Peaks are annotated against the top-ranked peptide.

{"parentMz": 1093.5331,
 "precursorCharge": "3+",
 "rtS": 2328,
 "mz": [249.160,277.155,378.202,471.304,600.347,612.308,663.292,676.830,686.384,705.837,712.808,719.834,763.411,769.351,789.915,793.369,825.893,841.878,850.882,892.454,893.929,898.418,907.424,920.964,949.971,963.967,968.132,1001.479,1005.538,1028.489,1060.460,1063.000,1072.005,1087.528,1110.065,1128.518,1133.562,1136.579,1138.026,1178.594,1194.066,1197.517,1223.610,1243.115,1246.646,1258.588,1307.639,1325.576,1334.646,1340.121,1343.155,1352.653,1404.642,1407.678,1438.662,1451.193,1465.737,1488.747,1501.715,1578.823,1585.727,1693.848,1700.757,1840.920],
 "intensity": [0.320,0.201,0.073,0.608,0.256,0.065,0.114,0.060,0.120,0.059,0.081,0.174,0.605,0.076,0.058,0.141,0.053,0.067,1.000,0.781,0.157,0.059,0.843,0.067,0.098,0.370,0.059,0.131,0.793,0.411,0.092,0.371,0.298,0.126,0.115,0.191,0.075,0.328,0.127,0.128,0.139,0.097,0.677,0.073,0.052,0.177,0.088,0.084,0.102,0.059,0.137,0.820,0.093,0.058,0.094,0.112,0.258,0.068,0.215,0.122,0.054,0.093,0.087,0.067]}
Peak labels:
  471.304 y4
  600.347 y5 +E
  763.411 y6 +Y
  892.454 y7 +E
  1005.538 y8 +L
  1136.579 y9 +M
  1223.610 y10 +S
  612.308 y10(2+)
  1352.653 y11 +E
  676.830 y11(2+)
  1465.737 y12 +I
  1578.823 y13 +L
  789.915 y13(2+)
  1693.848 y14 +D
  1840.920 y15 +F
  920.964 y15(2+)
  1110.065 y18(2+) +HQL
  1178.594 y19(2+) +H
  1243.115 y20(2+) +E
  1307.639 y21(2+) +E
  1343.155 y22(2+) +A
  1407.678 y23(2+) +E
  1451.193 y24(2+) +S
  1501.715 y25(2+) +T
  1001.479 y25(3+)
  277.155 b2 +YL
  378.202 b3 +T
  1060.460 b9
  1197.517 b10 +H
  1325.576 b11 +Q
  663.292 b11(2+)
  1438.662 b12 +L
  719.834 b12(2+)
  1585.727 b13 +F
  793.369 b13(2+)
  1700.757 b14 +D
  850.882 b14(2+)
  907.424 b15(2+) +L
  963.967 b16(2+) +I
  1028.489 b17(2+) +E
  1072.005 b18(2+) +S
  1194.066 b20(2+) +ML
  1258.588 b21(2+) +E
  1340.121 b22(2+) +Y
  1404.642 b23(2+) +E
  1334.646 y11-18
  841.878 b14-18(2+)
  898.418 b15-18(2+)
  1063.000 b18-18(2+)
  1128.518 b19-18(2+)
  249.160 a2
  1087.528 parent-18(3+)
Best match: YLTSEAEEHHQLFDLIESMLEYEPAKR
Match confidence: firm
Calculated mass: 3277.5601 Da | Precursor error: +5.3 ppm | Bonds covered: 22 of 26

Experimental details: Source organism: Homo sapiens. Experimental condition: strain: HEK293T; material: cells; treatment: MAGED2 wild type bait; genotype: MAGED2 wild type. The proteins were cleaved with trypsin. Fragmented using HCD.